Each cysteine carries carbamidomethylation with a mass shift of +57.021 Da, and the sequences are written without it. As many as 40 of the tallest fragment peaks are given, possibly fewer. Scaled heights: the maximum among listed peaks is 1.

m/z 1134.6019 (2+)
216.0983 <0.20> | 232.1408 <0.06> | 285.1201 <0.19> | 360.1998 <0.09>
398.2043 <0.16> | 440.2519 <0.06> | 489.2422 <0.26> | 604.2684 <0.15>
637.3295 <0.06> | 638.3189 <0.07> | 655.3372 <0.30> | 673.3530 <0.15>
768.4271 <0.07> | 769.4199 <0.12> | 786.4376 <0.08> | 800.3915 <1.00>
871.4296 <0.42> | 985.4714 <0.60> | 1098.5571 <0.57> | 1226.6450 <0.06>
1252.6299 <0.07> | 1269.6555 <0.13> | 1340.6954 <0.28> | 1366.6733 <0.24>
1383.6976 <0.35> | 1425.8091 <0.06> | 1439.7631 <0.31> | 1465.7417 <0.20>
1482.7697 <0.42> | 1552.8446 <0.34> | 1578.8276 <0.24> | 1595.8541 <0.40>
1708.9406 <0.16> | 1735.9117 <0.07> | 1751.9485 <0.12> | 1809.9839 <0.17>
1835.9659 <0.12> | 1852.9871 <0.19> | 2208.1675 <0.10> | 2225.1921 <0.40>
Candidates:
  NTSITGVIVNK(+43.01)LNAPVDEQGR (confidence 90%)
Modified residues: carbamylation on K11
Molecular formula: C95H162N30O34
Cleavages seen: 15 of 20
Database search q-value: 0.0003
Protein's organism: Enterobacter cloacae
Residues whose order the peaks leave open: N1-T2, S3-I4, G6-V7, P15-V16, G20-R21
Ion assignments:
| m/z | ion |
|---|---|
| 216.0983 | b(2) |
| 232.1408 | y(2) |
| 285.1201 | b(3)-H2O |
| 360.1998 | y(3) |
| 398.2043 | b(4)-H2O |
| 489.2422 | y(4) |
| 604.2684 | y(5) |
| 655.3372 | b(7)-H2O |
| 673.3530 | b(7) |
| 768.4271 | b(8)-H2O |
| 786.4376 | b(8) |
| 800.3915 | y(7) |
| 871.4296 | y(8) |
| 985.4714 | y(9) |
| 1098.5571 | y(10) |
| 1252.6299 | y(11)-NH3 |
| 1269.6555 | y(11) |
| 1366.6733 | y(12)-NH3 |
| 1383.6976 | y(12) |
| 1465.7417 | y(13)-NH3 |
| 1482.7697 | y(13) |
| 1578.8276 | y(14)-NH3 |
| 1595.8541 | y(14) |
| 1751.9485 | y(16) |
| 1835.9659 | y(17)-NH3 |
| 1852.9871 | y(17) |

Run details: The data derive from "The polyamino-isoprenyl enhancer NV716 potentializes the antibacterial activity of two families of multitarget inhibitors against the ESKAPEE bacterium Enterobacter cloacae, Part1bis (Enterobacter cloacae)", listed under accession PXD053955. The sample was prepared from Enterobacter cloacae. Recorded for this sample: strain: ATCC 23355; material: cell lysate; extract: streptavidin enrichment of click-labelled proteins. The enzyme used for digestion was trypsin. The mass spectrometer used for acquisition was Q Exactive Plus. Multiply charged fragments may be listed at their singly charged m/z, since the data were charge-deconvoluted.